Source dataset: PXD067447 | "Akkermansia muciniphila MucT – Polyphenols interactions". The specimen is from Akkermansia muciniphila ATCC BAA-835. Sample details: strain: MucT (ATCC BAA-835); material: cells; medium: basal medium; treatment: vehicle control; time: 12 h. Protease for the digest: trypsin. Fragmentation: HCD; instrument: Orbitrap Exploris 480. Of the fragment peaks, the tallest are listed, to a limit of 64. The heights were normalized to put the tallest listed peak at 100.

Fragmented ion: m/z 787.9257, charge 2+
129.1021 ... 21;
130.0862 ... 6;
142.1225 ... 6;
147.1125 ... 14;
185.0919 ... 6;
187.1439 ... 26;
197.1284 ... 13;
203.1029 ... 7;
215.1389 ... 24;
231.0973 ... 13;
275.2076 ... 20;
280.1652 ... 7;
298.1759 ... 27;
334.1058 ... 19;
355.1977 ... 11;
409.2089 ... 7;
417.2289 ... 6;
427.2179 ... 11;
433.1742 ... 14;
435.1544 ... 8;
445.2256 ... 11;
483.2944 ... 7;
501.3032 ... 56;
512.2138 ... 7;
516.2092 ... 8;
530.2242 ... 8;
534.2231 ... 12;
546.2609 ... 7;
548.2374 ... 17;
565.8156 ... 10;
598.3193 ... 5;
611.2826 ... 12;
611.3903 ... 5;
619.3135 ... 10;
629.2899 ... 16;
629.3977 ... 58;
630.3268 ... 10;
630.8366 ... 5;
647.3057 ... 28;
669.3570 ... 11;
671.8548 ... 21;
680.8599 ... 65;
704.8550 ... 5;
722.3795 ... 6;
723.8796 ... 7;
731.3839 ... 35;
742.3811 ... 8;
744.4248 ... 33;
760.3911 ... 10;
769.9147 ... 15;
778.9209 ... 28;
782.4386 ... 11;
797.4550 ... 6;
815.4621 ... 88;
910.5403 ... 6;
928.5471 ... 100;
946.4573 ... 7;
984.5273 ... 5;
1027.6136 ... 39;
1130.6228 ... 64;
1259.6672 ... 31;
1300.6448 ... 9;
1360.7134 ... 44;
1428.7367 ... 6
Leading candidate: LTTECVIADKPEKK - 99%
Molecular formula: C68H119N17O23S | Calculated mass: 1573.8385 Da | Precursor error: -1.1 ppm | Explained intensity: 88% | Bonds covered: 12 of 13 | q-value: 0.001
Peak identities: 147.1125 is y1, 275.2076 is y2, 501.3032 is y4, 629.3977 is y5, 744.4248 is y6, 815.4621 is y7, 928.5471 is y8, 1027.6136 is y9, 1130.6228 is y10, 565.8156 is y10²⁺, 1259.6672 is y11, 1360.7134 is y12, 680.8599 is y12²⁺, 731.3839 is y13²⁺, 215.1389 is b2, 445.2256 is b4, 548.2374 is b5, 647.3057 is b6, 760.3911 is b7, 946.4573 is b9, 1300.6448 is b12, 1428.7367 is b13, 129.1021 is y1-H2O, 130.0862 is y1-NH3, 483.2944 is y4-H2O, 611.3903 is y5-H2O, 797.4550 is y7-H2O, 910.5403 is y8-H2O, 671.8548 is y12-H2O²⁺, 722.3795 is y13-H2O²⁺, 197.1284 is b2-H2O, 298.1759 is b3-H2O, 427.2179 is b4-H2O, 530.2242 is b5-H2O, 629.2899 is b6-H2O, 742.3811 is b7-H2O, 187.1439 is a2, 619.3135 is a6, 778.9209 is prec-H2O²⁺, 185.0919 is int. TT-H2O, 203.1029 is int. TT, 231.0973 is int. TE, 334.1058 is int. TEC, 355.1977 is int. KPE, 433.1742 is int. TECV, 435.1544 is int. TTEC